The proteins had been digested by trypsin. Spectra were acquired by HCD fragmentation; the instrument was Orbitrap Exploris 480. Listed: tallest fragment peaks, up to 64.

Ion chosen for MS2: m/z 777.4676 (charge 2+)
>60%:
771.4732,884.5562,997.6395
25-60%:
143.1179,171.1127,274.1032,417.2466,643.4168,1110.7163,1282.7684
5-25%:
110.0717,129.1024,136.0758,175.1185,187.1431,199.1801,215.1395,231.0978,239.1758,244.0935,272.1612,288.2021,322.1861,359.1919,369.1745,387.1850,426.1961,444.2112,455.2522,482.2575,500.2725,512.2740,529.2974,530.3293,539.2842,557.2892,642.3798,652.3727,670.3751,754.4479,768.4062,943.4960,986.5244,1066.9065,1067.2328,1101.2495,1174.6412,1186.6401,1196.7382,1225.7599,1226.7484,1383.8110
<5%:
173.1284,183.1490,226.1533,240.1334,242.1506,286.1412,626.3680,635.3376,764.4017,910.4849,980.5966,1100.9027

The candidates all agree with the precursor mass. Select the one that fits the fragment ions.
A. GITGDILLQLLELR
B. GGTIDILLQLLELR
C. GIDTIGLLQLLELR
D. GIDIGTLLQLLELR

Candidate A: GITGDILLQLLELR. Matched b and y ions: 17 for A, 13 for B, 15 for C and 13 for D.

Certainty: 99%
Peak assignments: 143.1179 a2; 171.1127 b2; 175.1185 y1; 187.1431 internal-IT-28; 215.1395 internal-IT; 242.1506 internal-LQ; 272.1612 b3; 274.1032 internal-TGD; 286.1412 internal-GDI; 288.2021 y2; 387.1850 internal-ITGD; 417.2466 y3; 426.1961 b5-18; 444.2112 b5; 529.2974 a6; 530.3293 y4; 539.2842 b6-18; 557.2892 b6; 642.3798 a7; 643.4168 y5; 652.3727 b7-18; 670.3751 b7; 754.4479 y6-17; 771.4732 y6; 884.5562 y7; 980.5966 y8-17; 997.6395 y8; 1110.7163 y9; 1225.7599 y10; 1282.7684 y11; 1383.8110 y12